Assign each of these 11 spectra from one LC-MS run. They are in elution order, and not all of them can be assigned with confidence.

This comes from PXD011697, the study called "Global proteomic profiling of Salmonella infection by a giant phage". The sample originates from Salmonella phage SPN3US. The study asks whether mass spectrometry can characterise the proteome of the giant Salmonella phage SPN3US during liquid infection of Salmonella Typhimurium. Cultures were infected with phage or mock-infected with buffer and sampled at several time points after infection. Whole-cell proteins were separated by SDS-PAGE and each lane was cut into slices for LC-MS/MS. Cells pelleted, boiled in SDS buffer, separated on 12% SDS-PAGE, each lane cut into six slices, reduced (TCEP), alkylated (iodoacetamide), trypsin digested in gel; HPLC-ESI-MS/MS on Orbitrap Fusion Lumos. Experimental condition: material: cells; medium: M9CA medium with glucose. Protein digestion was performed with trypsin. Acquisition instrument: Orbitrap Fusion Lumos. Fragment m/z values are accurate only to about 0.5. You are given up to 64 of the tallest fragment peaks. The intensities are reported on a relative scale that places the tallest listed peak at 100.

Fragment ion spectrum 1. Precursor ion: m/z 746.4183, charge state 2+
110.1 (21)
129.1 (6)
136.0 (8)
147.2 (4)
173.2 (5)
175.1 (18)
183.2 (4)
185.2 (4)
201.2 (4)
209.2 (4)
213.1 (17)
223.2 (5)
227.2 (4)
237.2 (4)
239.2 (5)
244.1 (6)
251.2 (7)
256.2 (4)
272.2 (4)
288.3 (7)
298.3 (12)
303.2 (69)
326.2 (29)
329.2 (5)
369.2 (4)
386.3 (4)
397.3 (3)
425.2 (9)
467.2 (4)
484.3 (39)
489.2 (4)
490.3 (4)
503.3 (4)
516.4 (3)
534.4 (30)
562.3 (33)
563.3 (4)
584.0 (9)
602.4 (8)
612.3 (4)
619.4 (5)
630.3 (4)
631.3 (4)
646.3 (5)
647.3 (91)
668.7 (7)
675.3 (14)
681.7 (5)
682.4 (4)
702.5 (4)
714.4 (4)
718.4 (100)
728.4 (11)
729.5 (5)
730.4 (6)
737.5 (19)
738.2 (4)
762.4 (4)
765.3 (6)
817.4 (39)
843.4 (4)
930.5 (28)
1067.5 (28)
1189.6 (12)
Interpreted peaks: 175.1 is y1 +R, 303.2 is y2 +K, 489.2 is y4 +AD, 602.4 is y5 +I, 730.4 is y6 +Q, 817.4 is y7 +S, 930.5 is y8 +I, 1067.5 is y9 +H, 584.0 is y10++ +V, 213.1 is b2 +(+26.02)-EG, 326.2 is b3 +L, 425.2 is b4 +V, 562.3 is b5 +H, 675.3 is b6 +I, 762.4 is b7 +S, 1189.6 is b11, 185.2 is a2, 298.3 is a3, 397.3 is a4, 647.3 is a6, 534.4 is y9++ or a5, 737.5 is p-H2O++, 110.1 is immonium H, 563.3 is b5 isotope
Possible peptides:
- (+26.02)-EGLVHISQIADKR: very likely, 85%
Neutral mass: 1490.822 Da
Order not shown by the fragments: E1-G2, A10-D11

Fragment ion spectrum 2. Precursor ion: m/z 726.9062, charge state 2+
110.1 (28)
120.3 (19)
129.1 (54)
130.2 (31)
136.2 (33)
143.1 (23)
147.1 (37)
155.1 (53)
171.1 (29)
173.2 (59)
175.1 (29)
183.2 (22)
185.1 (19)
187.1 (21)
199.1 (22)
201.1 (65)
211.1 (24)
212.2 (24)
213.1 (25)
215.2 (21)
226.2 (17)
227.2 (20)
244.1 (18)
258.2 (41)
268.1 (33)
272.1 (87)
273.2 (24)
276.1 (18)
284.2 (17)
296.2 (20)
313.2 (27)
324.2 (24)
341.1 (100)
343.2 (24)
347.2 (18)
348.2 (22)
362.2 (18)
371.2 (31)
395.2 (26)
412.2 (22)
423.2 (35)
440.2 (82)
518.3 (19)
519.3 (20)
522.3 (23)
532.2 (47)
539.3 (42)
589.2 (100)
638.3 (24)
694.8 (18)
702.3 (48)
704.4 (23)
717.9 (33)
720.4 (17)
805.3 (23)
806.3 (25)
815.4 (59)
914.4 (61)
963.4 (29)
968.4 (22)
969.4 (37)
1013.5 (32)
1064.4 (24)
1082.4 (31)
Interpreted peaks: 147.1 is y1 +K, 348.2 is y4 +GSG, 532.2 is y6 +PS, 589.2 is y7 +G, 702.3 is y8 +I, 815.4 is y9 +I, 914.4 is y10 +V, 1013.5 is y11 +V, 155.1 is b1 +(+26.02)-Q, 212.2 is b2 +G, 341.1 is b3 +E, 440.2 is b4 +V, 539.3 is b5 +V, 638.3 is b6 +V, 129.1 is y1-H2O, 187.1 is y2-NH3, 324.2 is b3-NH3, 423.2 is b4-NH3, 522.3 is b5-NH3, 313.2 is a3, 412.2 is a4, 717.9 is p-H2O++
Possible peptides:
- (+26.02)-QGEVVVIIGPSGSGK: very likely, 90%
Neutral mass: 1451.798 Da
Order not shown by the fragments: P10-S11, G12-G14

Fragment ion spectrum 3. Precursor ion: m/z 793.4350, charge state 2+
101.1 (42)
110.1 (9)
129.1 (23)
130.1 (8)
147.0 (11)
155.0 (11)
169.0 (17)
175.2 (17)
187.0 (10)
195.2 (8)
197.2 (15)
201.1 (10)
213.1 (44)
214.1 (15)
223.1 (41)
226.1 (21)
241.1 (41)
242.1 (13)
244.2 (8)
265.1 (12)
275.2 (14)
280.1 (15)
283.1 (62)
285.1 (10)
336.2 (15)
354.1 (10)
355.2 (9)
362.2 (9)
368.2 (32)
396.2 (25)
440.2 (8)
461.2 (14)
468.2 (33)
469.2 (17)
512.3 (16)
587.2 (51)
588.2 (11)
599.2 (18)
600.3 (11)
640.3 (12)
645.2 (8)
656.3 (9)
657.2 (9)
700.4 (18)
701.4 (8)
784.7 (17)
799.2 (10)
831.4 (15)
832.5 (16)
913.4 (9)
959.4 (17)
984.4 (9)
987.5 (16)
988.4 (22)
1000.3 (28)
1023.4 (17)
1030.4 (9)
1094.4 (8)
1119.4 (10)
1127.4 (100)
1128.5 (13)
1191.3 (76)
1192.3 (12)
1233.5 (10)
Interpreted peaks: 147.0 is y1 +K, 275.2 is y2 +K, 461.2 is y4 +AD, 645.2 is y6 +AI, 831.4 is y8 +GE, 987.5 is y10 +GV, 241.1 is b2 +(+26.02)-IT, 354.1 is b3 +L, 468.2 is b4 +N, 599.2 is b5 +M, 656.3 is b6 +G, 129.1 is y1-H2O, 223.1 is b2-H2O, 336.2 is b3-H2O, 213.1 is a2, 440.2 is a4, 913.4 is y9-NH3 or a9
Possible peptides:
- (+26.02)-ITLNMGVGEAIADKK: very likely, 85%
Neutral mass: 1584.855 Da
Order not shown by the fragments: I1-T2, G8-E9, A10-I11, A12-D13

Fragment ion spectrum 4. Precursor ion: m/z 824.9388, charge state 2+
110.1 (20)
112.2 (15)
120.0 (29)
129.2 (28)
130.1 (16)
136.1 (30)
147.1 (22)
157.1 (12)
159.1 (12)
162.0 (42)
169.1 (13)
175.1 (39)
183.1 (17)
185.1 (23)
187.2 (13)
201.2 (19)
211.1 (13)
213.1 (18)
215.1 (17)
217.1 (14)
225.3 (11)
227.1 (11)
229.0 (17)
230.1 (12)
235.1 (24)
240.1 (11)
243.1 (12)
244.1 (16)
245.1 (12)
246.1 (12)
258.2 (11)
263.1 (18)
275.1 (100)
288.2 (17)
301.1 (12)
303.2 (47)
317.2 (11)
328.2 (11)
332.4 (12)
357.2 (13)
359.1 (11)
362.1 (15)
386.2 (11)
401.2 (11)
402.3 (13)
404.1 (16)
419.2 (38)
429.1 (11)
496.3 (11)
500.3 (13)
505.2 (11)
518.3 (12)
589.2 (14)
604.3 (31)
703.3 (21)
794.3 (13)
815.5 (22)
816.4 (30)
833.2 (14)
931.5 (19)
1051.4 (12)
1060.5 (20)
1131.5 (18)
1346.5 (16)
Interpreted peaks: 175.1 is y1 +R, 419.2 is y3 +PF, 604.3 is y5 +GK, 703.3 is y6 +V, 931.5 is y8 +DL, 1060.5 is y9 +E, 1131.5 is y10 +A, 303.2 is b2 +(+26.02)-IY, 404.1 is b3 +T, 518.3 is b4 +N, 589.2 is b5 +A, 833.2 is b7 +ED, 157.1 is y1-H2O, 401.2 is y3-H2O, 386.2 is b3-H2O, 500.3 is b4-H2O, 275.1 is a2, 120.0 is immonium F, 136.1 is immonium Y
Possible peptides:
- (+26.02)-IYTNAEDLVGKPFR: very likely, 90%
Neutral mass: 1647.863 Da
Order not shown by the fragments: I1-Y2, G10-K11, P12-F13

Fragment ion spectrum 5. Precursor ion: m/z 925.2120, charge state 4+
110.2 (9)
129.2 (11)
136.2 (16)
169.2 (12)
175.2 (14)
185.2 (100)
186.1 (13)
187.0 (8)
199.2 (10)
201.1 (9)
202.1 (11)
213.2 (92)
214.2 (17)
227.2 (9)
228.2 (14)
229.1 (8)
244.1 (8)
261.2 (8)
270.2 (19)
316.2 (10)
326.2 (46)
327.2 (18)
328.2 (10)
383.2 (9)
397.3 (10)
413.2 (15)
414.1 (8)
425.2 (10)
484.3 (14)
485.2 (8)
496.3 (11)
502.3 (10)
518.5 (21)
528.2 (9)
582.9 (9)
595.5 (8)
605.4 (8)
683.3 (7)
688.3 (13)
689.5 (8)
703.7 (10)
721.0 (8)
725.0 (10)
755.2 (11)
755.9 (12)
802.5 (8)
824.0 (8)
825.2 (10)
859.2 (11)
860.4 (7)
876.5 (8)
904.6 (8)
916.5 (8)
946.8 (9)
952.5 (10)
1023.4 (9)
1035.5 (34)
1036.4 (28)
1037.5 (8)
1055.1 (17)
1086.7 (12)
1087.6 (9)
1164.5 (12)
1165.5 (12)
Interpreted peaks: none made
Possible peptides: none found
Neutral mass: 3696.819 Da

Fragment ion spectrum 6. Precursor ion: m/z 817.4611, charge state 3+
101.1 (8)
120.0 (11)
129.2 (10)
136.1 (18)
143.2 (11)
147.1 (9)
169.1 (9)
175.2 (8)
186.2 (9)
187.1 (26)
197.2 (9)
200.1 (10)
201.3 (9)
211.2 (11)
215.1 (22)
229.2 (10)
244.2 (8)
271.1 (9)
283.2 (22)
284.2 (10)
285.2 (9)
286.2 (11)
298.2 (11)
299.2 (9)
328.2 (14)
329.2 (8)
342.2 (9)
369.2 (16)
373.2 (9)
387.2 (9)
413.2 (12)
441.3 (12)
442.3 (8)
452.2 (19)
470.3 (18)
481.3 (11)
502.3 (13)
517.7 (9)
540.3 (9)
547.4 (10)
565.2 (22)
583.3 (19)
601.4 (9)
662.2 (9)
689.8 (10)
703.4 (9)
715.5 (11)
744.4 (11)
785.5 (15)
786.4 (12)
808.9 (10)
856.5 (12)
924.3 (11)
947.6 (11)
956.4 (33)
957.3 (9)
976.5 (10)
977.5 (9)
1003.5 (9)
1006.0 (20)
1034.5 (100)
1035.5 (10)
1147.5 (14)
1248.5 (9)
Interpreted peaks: 147.1 is y1 +K, 373.2 is y3 +LL, 187.1 is y3++, 502.3 is y4 +E, 601.4 is y5 +V, 785.5 is y7 +AL, 856.5 is y8 +A, 1003.5 is y9 +M(+15.99), 956.4 is y17++, 1006.0 is y18++ +V, 143.2 is b2 +AA, 271.1 is b3 +Q, 328.2 is b4 +G, 441.3 is b5 +I, 540.3 is b6 +V, 1147.5 is b11, 583.3 is y5-H2O, 715.5 is b14-H2O++, 413.2 is a5
Possible peptides:
- AAQGIVPK(+57.02)PLDATQM(+15.99)AALVELLK: likely, 65%
Neutral mass: 2449.361 Da

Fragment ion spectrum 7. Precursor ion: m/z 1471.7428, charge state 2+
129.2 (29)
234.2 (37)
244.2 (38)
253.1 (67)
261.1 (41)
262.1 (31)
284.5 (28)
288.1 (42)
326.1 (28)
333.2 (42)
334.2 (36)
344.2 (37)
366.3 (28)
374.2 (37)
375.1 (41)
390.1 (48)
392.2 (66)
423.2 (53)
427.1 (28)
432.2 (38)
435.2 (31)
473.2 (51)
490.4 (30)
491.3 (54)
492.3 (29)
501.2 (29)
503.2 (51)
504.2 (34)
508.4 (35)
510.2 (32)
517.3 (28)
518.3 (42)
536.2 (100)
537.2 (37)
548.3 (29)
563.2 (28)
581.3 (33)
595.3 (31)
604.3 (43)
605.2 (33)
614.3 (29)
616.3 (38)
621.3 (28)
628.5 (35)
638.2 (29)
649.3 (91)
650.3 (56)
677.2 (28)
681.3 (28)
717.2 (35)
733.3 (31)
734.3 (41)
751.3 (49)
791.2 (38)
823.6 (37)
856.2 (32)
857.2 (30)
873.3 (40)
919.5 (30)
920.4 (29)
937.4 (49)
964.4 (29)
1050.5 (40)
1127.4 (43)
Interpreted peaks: 234.2 is y2 +SK, 333.2 is y3 +V, 432.2 is y4 +V, 595.3 is y5 +Y, 823.6 is y7 +LD, 261.1 is b2 +IM(+15.99), 375.1 is b3 +N, 503.2 is b4 +Q, 604.3 is b5 +T, 751.3 is b6 +F, 937.4 is b7 +W, 1050.5 is b8 +I, 129.2 is y1-H2O, 733.3 is b6-H2O, 734.3 is b6-NH3, 919.5 is b7-H2O
Possible peptides:
- IM(+15.99)NQTFWIGIYPGLTTEHLDYVVSK selected as M+1: near certain, 99%
Neutral mass: 2941.471 Da (M+1 peak)
Order not shown by the fragments: I1-M2, G9-H18, L19-D20, S24-K25

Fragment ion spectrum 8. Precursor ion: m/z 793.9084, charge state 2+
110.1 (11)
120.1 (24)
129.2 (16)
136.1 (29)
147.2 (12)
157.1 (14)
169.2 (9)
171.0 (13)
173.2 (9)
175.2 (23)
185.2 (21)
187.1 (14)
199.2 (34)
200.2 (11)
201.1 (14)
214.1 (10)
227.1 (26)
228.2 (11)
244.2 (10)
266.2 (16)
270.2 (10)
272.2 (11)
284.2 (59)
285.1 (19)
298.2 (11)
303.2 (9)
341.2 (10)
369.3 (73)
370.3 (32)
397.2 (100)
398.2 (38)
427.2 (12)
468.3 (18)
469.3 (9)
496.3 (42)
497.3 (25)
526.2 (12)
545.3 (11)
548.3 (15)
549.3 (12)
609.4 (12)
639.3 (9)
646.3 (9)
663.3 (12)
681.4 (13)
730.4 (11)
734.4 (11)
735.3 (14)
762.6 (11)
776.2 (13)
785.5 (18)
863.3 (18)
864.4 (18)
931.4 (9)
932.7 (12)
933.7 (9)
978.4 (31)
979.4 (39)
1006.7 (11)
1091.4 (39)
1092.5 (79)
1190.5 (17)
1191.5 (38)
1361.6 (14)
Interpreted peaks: 175.2 is y1 +R, 548.3 is y4 +EML, 663.3 is y5 +D, 734.4 is y6 +A, 863.3 is y7 +E, 978.4 is y8 +D, 1091.4 is y9 +L, 1190.5 is y10 +V, 227.1 is b2 +(+26.02)-LS, 284.2 is b3 +G, 397.2 is b4 +L, 496.3 is b5 +V, 609.4 is b6 +L, 157.1 is y1-H2O, 270.2 is y2-H2O, 646.3 is y5-NH3, 266.2 is b3-H2O, 199.2 is a2, 369.3 is a4, 468.3 is a5, 398.2 is b4 isotope
Possible peptides:
- (+26.02)-LSGLVLDEADEMLR: very likely, 85%
Neutral mass: 1585.802 Da
Order not shown by the fragments: L1-S2, E11-L13

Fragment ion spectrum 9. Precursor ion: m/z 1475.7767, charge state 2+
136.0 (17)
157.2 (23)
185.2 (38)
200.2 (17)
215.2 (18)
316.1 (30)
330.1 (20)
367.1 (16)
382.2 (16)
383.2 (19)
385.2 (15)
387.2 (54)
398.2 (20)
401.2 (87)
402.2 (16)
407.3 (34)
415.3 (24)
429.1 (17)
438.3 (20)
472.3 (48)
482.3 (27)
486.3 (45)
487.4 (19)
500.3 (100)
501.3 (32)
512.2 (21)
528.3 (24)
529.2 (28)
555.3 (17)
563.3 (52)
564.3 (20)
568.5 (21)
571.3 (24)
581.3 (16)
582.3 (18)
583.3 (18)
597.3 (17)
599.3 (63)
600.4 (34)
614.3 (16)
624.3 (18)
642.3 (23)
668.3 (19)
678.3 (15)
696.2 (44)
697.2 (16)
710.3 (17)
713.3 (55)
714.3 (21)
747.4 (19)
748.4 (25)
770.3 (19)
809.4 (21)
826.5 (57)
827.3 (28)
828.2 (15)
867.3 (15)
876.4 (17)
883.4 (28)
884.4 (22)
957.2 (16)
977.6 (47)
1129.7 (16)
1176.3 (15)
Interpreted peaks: 407.3 is y3 +PYK, 563.3 is y4 +R, 747.4 is y6 +AL, 876.4 is y7 +E, 977.6 is y8 +T, 1176.3 is y22++, 185.2 is b2 +AI, 401.2 is b4 +TD, 500.3 is b5 +V, 599.3 is b6 +V, 713.3 is b7 +N, 826.5 is b8 +I, 883.4 is b9 +G, 383.2 is b4-H2O, 482.3 is b5-H2O, 581.3 is b6-H2O, 809.4 is b8-NH3, 157.2 is a2, 472.3 is a5, 571.3 is a6, 136.0 is immonium Y, 402.2 is b4 isotope, 501.3 is b5 isotope, 564.3 is y4 isotope, 714.3 is b7 isotope, 827.3 is b8 isotope
Possible peptides:
- AITDVVNIGIGGSDLGPFM(+15.99)VTEALRPYK selected as M+1: very likely, 90%
Neutral mass: 2949.539 Da (M+1 peak)
Order not shown by the fragments: A1-I2, T3-D4, I10-V20, A23-L24, P26-K28

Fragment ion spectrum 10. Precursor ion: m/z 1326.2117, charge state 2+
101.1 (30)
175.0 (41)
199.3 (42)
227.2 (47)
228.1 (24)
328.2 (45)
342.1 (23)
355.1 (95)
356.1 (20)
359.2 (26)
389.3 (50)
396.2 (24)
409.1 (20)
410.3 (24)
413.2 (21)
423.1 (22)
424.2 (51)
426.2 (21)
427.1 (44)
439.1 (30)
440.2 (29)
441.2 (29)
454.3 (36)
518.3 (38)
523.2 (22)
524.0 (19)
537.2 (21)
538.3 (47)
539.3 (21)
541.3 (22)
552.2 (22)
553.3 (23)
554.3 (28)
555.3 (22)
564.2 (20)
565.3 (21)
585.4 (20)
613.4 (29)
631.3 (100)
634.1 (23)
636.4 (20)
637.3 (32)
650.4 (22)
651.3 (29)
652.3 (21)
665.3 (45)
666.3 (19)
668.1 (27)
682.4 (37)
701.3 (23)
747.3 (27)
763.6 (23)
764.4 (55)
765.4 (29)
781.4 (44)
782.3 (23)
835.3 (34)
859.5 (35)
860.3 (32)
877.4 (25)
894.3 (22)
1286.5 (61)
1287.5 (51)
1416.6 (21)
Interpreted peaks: 175.0 is y1 +R, 389.3 is y3 +TL, 518.3 is y4 +E, 631.3 is y5 +I, 859.5 is y7 +LD, 1416.6 is y12, 227.2 is b2 +LL, 355.1 is b3 +Q, 454.3 is b4 +V, 682.4 is b7 +GGN, 781.4 is b8 +V, 613.4 is y5-H2O, 665.3 is b7-NH3, 764.4 is b8-NH3, 877.4 is b9-NH3, 199.3 is a2, 426.2 is a4, 356.1 is b3 isotope, 666.3 is b7-NH3 isotope, 765.4 is b8-NH3 isotope, 782.3 is b8 isotope
Possible peptides:
- LLQVGGNVLLLDEPTN(+0.98)DLDIETLR: likely, 70%
Neutral mass: 2650.409 Da

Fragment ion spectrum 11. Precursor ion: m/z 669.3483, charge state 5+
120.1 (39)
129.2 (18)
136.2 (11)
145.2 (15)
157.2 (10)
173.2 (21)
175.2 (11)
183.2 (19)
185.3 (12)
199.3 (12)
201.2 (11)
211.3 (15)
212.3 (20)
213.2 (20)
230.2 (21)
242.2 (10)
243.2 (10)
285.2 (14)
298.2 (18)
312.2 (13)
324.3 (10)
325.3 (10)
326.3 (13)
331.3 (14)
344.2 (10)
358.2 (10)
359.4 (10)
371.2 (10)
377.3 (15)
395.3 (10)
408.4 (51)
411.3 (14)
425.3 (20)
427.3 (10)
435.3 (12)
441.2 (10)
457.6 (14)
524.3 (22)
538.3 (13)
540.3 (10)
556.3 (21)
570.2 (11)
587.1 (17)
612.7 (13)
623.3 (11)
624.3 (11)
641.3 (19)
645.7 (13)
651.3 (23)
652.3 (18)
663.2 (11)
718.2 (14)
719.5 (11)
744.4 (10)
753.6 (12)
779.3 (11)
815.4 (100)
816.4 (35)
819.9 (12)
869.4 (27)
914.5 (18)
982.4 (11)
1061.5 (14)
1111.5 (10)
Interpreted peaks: 175.2 is y1 +R, 425.3 is y3 +HL, 524.3 is y4 +V, 331.3 is y5++ +H, 815.4 is y7 +PG, 408.4 is y7++, 914.5 is y8 +V, 1061.5 is y9 +F, 869.4 is y15++, 173.2 is b2 +AT, 230.2 is b3 +G, 779.3 is b8, 1111.5 is b11 +FGK, 556.3 is b11++, 753.6 is b15++, 157.2 is y1-H2O, 718.2 is y6 or b14++, 120.1 is immonium F, 816.4 is y7 isotope
Possible peptides:
- ATGMTDSDFGKPIIAVVNSFTQFVPGHVHLR selected as M+1: very likely, 85%
- ATGM(+15.99)TDADFGKPIIAVVNSFTQFVPGHVHLR selected as M+1: long shot, 10%
Neutral mass: 3341.705 Da (M+1 peak)
Order not shown by the fragments: A1-T2, M4-D8, F9-K11, P12-A15, V17-Q22, P25-G26, H29-L30